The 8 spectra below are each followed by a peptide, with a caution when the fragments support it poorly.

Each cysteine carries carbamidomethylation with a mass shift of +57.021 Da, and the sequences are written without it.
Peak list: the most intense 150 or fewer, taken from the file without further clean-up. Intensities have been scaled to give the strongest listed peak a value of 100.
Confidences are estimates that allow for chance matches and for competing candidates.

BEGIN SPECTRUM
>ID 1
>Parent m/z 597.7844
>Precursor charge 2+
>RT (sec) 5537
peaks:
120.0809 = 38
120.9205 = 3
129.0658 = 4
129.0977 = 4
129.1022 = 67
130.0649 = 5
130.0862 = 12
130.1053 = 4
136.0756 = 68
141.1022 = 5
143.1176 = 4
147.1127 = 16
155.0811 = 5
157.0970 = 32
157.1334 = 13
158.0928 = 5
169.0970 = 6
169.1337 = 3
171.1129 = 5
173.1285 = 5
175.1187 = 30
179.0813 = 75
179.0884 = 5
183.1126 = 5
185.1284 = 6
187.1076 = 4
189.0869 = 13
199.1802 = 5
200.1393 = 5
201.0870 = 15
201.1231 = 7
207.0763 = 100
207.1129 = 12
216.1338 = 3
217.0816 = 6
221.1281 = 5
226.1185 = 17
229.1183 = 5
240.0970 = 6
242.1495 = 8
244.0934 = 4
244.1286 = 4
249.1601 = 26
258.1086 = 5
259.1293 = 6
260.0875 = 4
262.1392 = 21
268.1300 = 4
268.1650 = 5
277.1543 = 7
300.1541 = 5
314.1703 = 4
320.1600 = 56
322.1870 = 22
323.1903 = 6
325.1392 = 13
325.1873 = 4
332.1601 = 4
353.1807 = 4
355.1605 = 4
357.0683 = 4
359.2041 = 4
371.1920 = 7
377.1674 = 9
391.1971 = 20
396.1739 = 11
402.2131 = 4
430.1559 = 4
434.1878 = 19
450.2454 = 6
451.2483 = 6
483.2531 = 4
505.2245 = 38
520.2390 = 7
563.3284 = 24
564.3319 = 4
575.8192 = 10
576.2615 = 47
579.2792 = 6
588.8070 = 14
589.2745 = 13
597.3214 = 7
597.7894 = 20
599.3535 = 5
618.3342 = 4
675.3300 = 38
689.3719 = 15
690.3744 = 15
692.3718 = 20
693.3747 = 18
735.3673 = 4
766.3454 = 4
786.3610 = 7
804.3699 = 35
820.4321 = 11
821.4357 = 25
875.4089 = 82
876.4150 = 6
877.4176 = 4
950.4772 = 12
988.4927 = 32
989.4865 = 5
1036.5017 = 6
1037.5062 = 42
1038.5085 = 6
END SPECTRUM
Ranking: {"[Carbamyl]-YLAEVAAGDDK": "90%"}
Calculated mass: 1193.5564 Da
Precursor error: -1.8 ppm
Bonds covered: 10 of 10
Source protein: 14-3-3 protein zeta/delta (YWHAZ, P63104)
Neutral mass: 1193.554 Da
Residues the ladder does not order: none
Peak identities: 147.11 y1, 262.14 y2, 377.17 y3, 434.19 y4, 505.22 y5, 576.26 y6, 675.33 y7, 804.37 y8, 875.41 y9, 988.49 y10, 207.08 b1, 320.16 b2, 391.20 b3, 520.24 b4, 129.10 y1-18, 130.09 y1-17, 244.13 y2-18, 786.36 y8-18, 179.08 a1, 589.27 p-17^2, 129.07 internal AG, 143.12 internal VA-28, 157.13 internal LA-28, 171.11 internal VA, 185.13 internal LA, 201.09 internal AE, 201.12 internal EV-28, 229.12 internal EV, 242.15 internal VAA, 244.09 internal AGD, 300.15 internal AEV, 314.17 internal LAE, 371.19 internal AEVA, 136.08 immonium Y, 130.11 y1-18 13C, 876.42 y9 13C, 877.42 y9 13C2

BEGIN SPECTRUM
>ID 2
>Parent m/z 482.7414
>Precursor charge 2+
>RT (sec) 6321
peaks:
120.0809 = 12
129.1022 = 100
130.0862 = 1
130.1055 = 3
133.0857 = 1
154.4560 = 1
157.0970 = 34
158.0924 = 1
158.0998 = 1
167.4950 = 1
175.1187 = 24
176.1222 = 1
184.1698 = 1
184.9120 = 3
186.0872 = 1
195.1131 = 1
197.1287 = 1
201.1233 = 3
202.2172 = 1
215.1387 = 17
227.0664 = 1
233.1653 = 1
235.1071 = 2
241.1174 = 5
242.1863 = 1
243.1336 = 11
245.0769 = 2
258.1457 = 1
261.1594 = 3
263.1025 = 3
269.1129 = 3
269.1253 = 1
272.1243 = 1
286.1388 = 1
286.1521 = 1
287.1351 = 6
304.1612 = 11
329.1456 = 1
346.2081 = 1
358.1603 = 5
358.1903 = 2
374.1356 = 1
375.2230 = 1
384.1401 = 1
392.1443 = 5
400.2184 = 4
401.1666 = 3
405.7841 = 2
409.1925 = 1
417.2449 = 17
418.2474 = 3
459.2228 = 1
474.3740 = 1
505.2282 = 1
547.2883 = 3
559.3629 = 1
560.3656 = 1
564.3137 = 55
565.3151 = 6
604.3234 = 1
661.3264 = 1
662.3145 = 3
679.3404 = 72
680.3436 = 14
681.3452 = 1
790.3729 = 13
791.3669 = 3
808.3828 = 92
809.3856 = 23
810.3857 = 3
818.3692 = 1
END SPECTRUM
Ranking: {"[Carbamyl]-IEDFLER": "85%", "none of these": "15%"}
Calculated mass: 963.4662 Da
Precursor error: +2.2 ppm
Bonds covered: 6 of 6
Source protein: Small ribosomal subunit protein uS4 (RPS9, P46781)
Neutral mass: 963.468 Da
Residues the ladder does not order: none
Peak identities: 175.12 y1, 304.16 y2, 417.24 y3, 564.31 y4, 679.34 y5, 808.38 y6, 157.10 b1, 286.14 b2, 401.17 b3, 158.09 y1-17, 286.15 y2-18, 287.14 y2-17, 400.22 y3-17, 547.29 y4-17, 662.31 y5-17, 129.10 a1, 258.15 a2, 215.14 internal LE-28, 227.07 internal ED-18, 233.17 internal FL-28, 235.11 internal DF-28, 243.13 internal LE, 245.08 internal ED, 261.16 internal FL, 263.10 internal DF, 374.14 internal EDF-18, 392.14 internal EDF, 505.23 internal EDFL, 120.08 immonium F, 130.11 a1 13C, 158.10 b1 13C, 176.12 y1 13C, 418.25 y3 13C, 565.32 y4 13C, 680.34 y5 13C, 681.35 y5 13C2, 809.39 y6 13C, 810.39 y6 13C2

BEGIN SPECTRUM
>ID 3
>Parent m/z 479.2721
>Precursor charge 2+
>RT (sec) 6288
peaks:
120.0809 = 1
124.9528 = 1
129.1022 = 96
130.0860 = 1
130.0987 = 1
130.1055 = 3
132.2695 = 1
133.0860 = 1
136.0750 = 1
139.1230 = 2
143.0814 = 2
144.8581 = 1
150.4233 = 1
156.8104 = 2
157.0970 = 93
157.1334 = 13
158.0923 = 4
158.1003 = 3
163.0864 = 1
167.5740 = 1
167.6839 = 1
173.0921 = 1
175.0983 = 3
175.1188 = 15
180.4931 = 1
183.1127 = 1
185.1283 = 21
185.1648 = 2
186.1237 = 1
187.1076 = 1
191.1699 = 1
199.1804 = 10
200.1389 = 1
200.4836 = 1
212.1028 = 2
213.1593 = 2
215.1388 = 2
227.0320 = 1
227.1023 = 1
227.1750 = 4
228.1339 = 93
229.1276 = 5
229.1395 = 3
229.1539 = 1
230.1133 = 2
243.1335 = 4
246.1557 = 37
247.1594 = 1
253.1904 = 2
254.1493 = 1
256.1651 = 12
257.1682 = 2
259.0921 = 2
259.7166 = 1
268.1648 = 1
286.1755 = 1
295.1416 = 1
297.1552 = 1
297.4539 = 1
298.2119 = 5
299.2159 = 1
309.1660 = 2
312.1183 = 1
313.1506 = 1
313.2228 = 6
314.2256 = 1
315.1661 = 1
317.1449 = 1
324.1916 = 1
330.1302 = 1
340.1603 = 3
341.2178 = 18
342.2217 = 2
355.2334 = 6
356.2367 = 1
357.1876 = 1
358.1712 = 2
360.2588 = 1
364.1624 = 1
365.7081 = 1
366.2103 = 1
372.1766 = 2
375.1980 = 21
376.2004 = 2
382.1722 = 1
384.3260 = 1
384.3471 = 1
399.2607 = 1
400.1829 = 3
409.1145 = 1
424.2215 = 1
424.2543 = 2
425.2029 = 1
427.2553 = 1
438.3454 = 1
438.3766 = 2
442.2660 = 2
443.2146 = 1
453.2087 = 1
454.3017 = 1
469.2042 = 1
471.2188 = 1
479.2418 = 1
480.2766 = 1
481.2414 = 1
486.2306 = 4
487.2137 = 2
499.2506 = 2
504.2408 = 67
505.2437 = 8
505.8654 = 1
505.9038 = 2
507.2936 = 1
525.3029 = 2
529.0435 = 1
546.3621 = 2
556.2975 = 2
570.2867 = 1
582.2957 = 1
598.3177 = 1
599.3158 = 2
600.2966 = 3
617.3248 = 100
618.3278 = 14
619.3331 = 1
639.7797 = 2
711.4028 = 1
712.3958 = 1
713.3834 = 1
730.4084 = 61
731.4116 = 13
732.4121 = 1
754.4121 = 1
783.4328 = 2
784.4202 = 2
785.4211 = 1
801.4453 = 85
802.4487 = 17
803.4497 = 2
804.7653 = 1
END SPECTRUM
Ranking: {"[Carbamyl]-IALLEEAR": "90%"}
Calculated mass: 956.5291 Da
Precursor error: +0.6 ppm
Bonds covered: 7 of 7
Neutral mass: 956.530 Da
Residues the ladder does not order: none
Peak identities: 175.12 y1, 246.16 y2, 375.20 y3, 504.24 y4, 617.32 y5, 309.17 y5^2, 730.41 y6, 365.71 y6^2, 801.45 y7, 157.10 b1, 228.13 b2, 341.22 b3, 454.30 b4, 158.09 y1-17, 229.13 y2-17, 357.19 y3-18, 358.17 y3-17, 486.23 y4-18, 487.21 y4-17, 599.32 y5-18, 600.30 y5-17, 713.38 y6-17, 784.42 y7-17, 129.10 a1, 200.14 a2, 313.22 a3, 157.13 internal AL-28, 185.13 internal AL, 199.18 internal LL-28, 215.14 internal LE-28, 227.18 internal LL, 243.13 internal LE, 259.09 internal EE, 298.21 internal ALL, 312.12 internal EEA-18, 330.13 internal EEA, 372.18 internal LEE, 427.26 internal ALLE, 443.21 internal LEEA, 130.11 a1 13C, 158.10 b1 13C, 229.14 b2 13C, 247.16 y2 13C, 299.22 internal ALL 13C, 314.23 a3 13C, 342.22 b3 13C, 366.21 y6^2 13C, 376.20 y3 13C, 505.24 y4 13C, 618.33 y5 13C, 619.33 y5 13C2, 731.41 y6 13C, 732.41 y6 13C2, 785.42 y7-17 13C, 802.45 y7 13C, 803.45 y7 13C2

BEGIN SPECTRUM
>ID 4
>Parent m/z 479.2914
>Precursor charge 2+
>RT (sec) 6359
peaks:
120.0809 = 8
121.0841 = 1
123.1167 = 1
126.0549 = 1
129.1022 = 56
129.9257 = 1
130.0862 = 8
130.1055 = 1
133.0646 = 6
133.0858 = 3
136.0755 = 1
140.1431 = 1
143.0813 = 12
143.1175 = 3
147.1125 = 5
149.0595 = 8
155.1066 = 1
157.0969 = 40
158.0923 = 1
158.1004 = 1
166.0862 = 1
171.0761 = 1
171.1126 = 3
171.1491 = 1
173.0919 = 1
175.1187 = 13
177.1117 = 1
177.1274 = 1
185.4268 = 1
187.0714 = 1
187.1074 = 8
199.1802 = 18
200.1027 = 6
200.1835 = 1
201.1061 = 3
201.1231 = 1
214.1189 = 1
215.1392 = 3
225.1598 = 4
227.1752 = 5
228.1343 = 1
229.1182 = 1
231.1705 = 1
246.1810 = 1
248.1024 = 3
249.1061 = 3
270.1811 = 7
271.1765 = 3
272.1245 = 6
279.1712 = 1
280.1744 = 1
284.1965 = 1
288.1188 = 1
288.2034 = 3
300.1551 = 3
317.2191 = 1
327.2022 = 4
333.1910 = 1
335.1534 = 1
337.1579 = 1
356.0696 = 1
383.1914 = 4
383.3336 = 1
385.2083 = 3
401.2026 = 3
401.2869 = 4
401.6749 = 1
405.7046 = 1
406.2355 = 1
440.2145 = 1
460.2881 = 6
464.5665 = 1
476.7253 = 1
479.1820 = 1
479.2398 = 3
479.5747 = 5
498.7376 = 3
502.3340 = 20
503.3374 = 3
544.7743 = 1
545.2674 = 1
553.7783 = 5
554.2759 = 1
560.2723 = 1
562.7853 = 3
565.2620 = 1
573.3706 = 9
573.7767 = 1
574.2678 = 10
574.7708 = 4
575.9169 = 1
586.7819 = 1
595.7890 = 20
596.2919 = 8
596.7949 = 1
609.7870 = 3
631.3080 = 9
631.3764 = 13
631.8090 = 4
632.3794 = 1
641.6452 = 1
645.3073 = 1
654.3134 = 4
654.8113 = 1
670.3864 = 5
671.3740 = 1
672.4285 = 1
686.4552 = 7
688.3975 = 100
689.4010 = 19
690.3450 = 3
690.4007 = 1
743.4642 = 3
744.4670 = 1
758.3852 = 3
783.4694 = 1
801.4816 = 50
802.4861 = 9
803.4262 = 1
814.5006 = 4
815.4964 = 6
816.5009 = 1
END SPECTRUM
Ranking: {"[Carbamyl]-VEILTALR": "40%", "none of these": "60%"}
Neutral mass: 956.568 Da
Peak identities: 175.12 y1, 288.20 y2, 460.29 y4, 573.37 y5, 686.46 y6, 815.50 y7, 143.08 b1, 272.12 b2, 385.21 b3, 783.47 b7, 158.09 y1-17, 271.18 y2-17, 816.50 y7 13C

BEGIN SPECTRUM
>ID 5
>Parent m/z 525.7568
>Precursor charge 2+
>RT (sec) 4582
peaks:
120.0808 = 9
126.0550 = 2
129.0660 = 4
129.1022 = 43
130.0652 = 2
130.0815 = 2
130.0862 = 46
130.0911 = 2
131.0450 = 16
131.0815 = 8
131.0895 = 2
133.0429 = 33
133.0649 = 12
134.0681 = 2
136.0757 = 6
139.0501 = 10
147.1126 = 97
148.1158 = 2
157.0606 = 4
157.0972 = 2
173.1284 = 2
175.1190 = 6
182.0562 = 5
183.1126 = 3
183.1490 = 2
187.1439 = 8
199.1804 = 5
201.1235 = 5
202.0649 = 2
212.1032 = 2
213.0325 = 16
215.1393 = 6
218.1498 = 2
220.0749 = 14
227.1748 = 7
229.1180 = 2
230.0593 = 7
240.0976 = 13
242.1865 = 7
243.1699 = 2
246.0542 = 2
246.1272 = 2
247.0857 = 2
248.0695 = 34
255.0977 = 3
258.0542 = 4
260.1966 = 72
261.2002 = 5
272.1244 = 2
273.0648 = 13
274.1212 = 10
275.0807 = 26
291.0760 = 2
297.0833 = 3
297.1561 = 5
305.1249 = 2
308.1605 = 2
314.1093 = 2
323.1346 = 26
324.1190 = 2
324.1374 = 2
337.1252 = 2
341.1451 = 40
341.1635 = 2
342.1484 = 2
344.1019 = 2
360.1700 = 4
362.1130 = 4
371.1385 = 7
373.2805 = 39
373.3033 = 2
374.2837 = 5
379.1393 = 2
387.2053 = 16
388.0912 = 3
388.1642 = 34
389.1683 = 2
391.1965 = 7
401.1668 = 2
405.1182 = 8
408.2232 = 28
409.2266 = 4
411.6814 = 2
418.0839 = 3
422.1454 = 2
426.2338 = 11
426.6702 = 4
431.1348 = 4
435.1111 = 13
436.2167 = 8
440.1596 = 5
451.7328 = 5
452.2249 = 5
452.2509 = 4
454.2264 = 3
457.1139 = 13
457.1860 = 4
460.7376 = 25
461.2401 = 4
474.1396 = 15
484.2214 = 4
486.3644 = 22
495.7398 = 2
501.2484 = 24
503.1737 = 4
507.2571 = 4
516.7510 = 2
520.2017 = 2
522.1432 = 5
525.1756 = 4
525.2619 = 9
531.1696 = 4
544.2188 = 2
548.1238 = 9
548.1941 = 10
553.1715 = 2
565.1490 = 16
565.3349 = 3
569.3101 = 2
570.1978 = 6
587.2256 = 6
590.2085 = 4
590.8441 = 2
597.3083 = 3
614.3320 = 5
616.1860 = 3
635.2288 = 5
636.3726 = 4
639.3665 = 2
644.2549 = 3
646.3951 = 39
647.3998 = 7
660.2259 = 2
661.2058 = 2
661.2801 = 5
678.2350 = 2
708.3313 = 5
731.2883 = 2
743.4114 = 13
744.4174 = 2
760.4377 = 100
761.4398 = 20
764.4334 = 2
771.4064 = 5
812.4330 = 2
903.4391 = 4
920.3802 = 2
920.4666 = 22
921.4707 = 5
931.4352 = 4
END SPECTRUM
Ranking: {"[Carbamyl]-SCNCLLLK": "90%"}
Calculated mass: 1049.4998 Da
Precursor error: -0.7 ppm
Bonds covered: 7 of 7
Source protein: Alpha-enolase (ENO1, P06733)
Neutral mass: 1049.499 Da
Residues the ladder does not order: none
Peak identities: 147.11 y1, 260.20 y2, 373.28 y3, 486.36 y4, 646.40 y5, 760.44 y6, 920.47 y7, 460.74 y7^2, 131.05 b1, 291.08 b2, 405.12 b3, 565.15 b4, 678.24 b5, 129.10 y1-18, 130.09 y1-17, 242.19 y2-18, 243.17 y2-17, 743.41 y6-17, 903.44 y7-17, 452.22 y7-17^2, 273.06 b2-18, 388.09 b3-17, 548.12 b4-17, 660.23 b5-18, 661.21 b5-17, 516.75 p-18^2, 199.18 internal LL-28, 227.17 internal LL, 246.13 internal CL-28, 247.09 internal CN-28, 274.12 internal CL, 275.08 internal CN, 387.21 internal CLL, 388.16 internal NCL, 435.11 internal CNC, 501.25 internal NCLL, 548.19 internal CNCL, 133.04 immonium C(cam), 148.12 y1 13C, 261.20 y2 13C, 374.28 y3 13C, 389.17 internal NCL 13C, 461.24 y7^2 13C, 647.40 y5 13C, 744.42 y6-17 13C, 761.44 y6 13C, 921.47 y7 13C

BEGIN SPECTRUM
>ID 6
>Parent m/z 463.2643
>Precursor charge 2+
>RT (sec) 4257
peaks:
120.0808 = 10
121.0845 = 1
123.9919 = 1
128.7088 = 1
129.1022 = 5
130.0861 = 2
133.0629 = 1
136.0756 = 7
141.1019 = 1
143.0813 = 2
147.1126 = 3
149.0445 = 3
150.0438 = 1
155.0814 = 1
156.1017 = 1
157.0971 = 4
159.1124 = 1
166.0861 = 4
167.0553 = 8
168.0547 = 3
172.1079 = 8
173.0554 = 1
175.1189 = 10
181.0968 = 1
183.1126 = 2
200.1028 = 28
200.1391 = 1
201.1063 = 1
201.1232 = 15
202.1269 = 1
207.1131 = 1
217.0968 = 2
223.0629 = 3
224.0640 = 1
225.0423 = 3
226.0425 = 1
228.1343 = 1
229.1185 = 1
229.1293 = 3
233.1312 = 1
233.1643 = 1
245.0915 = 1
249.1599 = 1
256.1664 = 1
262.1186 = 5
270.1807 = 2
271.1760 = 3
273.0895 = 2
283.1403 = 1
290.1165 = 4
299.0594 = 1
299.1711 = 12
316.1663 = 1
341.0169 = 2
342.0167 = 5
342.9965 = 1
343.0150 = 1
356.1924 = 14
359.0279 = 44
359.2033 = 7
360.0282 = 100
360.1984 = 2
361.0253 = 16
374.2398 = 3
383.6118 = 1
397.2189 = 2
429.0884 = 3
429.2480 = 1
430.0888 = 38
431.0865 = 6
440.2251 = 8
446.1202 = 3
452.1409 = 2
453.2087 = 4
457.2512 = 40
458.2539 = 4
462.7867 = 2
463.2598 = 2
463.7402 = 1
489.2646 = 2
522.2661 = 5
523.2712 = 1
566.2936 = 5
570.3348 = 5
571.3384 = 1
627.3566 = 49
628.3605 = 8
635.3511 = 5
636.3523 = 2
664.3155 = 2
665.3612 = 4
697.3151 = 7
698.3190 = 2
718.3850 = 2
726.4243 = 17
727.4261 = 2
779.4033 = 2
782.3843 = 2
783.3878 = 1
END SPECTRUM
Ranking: {"[Carbamyl]-GVVGLPGQR": "85%", "none of these": "15%"}
Calculated mass: 924.5141 Da
Precursor error: -0.1 ppm
Bonds covered: 6 of 8
Source protein: Collagen alpha-1(I) chain (COL1A1, P02452)
Neutral mass: 924.514 Da
Residues the ladder does not order: G1-V2, G7-Q8
Peak identities: 175.12 y1, 360.20 y3, 457.25 y4, 229.13 y4^2, 570.33 y5, 627.36 y6, 726.42 y7, 200.10 b2, 299.17 b3, 356.19 b4, 440.23 y4-17, 172.11 a2, 271.18 a3, 256.17 internal VVG, 270.18 internal VGL, 283.14 internal PGQ, 201.11 b2 13C, 458.25 y4 13C, 571.34 y5 13C, 628.36 y6 13C, 727.43 y7 13C

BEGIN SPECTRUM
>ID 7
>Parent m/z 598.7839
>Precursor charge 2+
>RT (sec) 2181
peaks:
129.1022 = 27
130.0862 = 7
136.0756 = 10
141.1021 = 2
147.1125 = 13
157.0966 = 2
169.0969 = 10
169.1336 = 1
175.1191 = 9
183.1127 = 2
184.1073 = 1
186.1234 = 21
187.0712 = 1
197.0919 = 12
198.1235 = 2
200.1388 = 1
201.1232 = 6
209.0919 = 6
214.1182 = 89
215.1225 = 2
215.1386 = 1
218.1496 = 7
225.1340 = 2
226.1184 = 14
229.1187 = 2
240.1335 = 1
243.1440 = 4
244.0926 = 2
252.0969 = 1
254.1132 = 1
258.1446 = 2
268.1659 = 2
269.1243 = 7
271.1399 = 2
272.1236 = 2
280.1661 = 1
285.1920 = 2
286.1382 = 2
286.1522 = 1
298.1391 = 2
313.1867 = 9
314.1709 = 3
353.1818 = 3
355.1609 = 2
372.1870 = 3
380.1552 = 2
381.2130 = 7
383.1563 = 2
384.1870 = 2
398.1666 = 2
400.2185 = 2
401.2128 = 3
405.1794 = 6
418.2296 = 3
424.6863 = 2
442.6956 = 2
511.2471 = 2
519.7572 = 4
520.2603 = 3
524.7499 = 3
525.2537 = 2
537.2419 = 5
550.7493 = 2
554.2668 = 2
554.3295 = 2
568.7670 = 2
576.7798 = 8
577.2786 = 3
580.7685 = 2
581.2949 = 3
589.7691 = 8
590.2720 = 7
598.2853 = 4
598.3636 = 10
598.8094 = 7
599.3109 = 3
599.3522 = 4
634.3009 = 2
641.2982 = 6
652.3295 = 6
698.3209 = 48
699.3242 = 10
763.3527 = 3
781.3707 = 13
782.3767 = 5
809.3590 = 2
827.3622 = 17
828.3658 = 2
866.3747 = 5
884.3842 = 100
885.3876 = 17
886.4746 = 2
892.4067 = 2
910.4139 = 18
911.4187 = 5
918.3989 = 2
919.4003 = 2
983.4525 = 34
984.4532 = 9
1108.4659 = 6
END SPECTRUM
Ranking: {"VNVGEGSH[Oxidation]PER": "75%", "none of these": "25%"}
Neutral mass: 1195.553 Da
Peak identities: 175.12 y1, 401.21 y3, 554.27 y4, 641.30 y5, 698.32 y6, 827.36 y7, 884.38 y8, 442.70 y8^2, 983.45 y9, 214.12 b2, 313.19 b3, 286.15 y2-18, 384.19 y3-17, 537.24 y4-17, 809.36 y7-18, 405.18 y7-18^2, 866.37 y8-18, 197.09 b2-17, 353.18 b4-17, 186.12 a2, 285.19 a3, 129.10 internal VG-28, 157.10 internal VG, 187.07 internal GE, 244.09 internal GEG, 271.14 internal NVG, 286.14 internal VGE, 380.16 internal H[Oxidation]PE, 215.12 b2 13C, 699.32 y6 13C, 828.37 y7 13C, 885.39 y8 13C, 984.45 y9 13C

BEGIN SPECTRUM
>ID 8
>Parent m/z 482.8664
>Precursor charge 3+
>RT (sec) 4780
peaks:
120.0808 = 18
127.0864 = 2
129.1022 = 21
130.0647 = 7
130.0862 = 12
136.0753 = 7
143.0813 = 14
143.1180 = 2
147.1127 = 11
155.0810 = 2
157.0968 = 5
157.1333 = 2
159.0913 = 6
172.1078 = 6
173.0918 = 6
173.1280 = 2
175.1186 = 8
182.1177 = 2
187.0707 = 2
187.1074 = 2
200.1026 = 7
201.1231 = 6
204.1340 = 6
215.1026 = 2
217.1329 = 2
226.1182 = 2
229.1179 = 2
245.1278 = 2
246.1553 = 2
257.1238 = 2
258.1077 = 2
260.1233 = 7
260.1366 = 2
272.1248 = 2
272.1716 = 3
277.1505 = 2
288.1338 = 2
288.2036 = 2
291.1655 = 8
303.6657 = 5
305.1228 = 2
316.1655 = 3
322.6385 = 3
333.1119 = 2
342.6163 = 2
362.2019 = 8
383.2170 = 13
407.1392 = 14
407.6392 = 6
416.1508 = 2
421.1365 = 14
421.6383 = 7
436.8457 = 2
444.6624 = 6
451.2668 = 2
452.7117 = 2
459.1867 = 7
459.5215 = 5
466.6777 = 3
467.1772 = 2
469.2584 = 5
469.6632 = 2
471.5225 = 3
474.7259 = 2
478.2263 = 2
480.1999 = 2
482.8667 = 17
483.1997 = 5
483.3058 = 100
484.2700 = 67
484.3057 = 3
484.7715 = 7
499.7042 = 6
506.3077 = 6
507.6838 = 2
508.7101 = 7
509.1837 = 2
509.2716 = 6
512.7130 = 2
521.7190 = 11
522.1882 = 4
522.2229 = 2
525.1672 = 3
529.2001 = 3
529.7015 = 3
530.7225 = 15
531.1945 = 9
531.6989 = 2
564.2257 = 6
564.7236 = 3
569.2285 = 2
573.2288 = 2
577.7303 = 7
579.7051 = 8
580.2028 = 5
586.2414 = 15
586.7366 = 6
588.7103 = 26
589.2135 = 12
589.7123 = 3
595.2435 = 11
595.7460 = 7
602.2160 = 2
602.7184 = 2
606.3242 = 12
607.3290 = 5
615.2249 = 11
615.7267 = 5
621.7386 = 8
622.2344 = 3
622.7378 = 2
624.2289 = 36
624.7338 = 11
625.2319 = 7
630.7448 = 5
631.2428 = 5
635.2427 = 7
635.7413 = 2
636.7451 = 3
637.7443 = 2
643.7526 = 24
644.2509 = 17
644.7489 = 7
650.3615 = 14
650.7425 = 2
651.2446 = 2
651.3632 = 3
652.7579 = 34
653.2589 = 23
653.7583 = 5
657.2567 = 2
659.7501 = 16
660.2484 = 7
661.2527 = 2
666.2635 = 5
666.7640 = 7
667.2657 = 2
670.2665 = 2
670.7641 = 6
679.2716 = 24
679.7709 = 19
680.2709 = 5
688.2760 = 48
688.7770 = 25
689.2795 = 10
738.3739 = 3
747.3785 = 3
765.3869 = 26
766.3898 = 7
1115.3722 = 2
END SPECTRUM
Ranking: {"AADETWEPFASGK + a calcium ion in place of two protons (+37.947 Da) (site open)": "90%"}
Source protein: Transthyretin (TTR, O46375)
Neutral mass: 1445.577 Da
Peak identities: 147.11 y1, 204.13 y2, 291.17 y3, 362.20 y4, 509.27 y5, 606.32 y6, 303.67 y6^2, 480.20 y8^2, 530.72 y9^2, 595.24 y10^2, 652.76 y11^2, 688.28 y12^2, 459.19 y12^3, 143.08 b2, 258.11 b3, 129.10 y1-18, 130.09 y1-17, 187.11 y2-17, 173.09 y4-17^2, 521.72 y9-18^2, 586.24 y10-18^2, 643.75 y11-18^2, 679.27 y12-18^2, 482.87 p^3, 187.07 internal AD, 217.13 internal PF-28, 245.13 internal PF, 260.14 internal TW-28, 288.13 internal TW, 316.17 internal PFA, 120.08 immonium F, 159.09 immonium W, 459.52 y12^3 13C, 483.20 p^3 13C, 522.22 y9-18^2 13C, 595.75 y10^2 13C, 607.33 y6 13C, 644.25 y11-18^2 13C, 644.75 y11-18^2 13C2, 653.26 y11^2 13C, 653.76 y11^2 13C2, 679.77 y12-18^2 13C, 680.27 y12-18^2 13C2, 688.78 y12^2 13C, 689.28 y12^2 13C2

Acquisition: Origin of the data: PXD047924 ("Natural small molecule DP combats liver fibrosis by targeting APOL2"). The sample was prepared from Homo sapiens. Experimental condition: strain: LX-2; material: hepatic stellate cells (live-cell labeling); comparison: 10 µM DP-PT probe versus no-probe control. Digestion: trypsin. The instrument in this experiment was Q Exactive; ions were fragmented by HCD.